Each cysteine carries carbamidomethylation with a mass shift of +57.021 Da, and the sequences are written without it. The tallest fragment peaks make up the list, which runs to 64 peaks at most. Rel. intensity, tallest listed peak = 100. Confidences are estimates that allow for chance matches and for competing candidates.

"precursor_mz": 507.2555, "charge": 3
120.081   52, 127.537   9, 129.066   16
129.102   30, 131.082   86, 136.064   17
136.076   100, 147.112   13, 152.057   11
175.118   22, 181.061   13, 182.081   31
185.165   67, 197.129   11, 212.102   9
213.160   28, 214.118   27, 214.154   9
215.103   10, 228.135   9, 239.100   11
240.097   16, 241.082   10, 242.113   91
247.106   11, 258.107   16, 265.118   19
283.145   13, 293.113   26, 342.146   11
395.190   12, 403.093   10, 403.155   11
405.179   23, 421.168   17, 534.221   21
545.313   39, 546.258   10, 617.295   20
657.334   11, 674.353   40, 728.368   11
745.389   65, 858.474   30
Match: [Delta:H(2)C(2)]-SQYEQLAEQNRK
Probability correct: 90%
Runners-up: none in contention
Mass error: +1.3 ppm | Share of listed intensity explained: 53% | Bond coverage: 8 of 11 | From protein: Keratin, type I cytoskeletal 10 (KRT10, P13645) | Species: Homo sapiens | Observed mass: 1518.745 Da | Residues whose order the peaks leave open: S1-Q2, Q9-R11
Fragment annotation: 136.08: imm Y | 242.11: b2 | 745.39: y6 | 674.35: y5 | 545.31: y4 | 129.10: y1-H2O | 858.47: y7 | 214.12: a2 | 293.11: internal YE | 405.18: b3 | 534.22: b4 | 265.12: internal YE-CO | 421.17: internal QYE | 240.10: internal EQ-H2O | 258.11: internal EQ | 147.11: y1 | 728.37: y6-NH3 | 657.33: y5-NH3

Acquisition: Proteins were digested with trypsin. These spectra were measured on Q Exactive HF.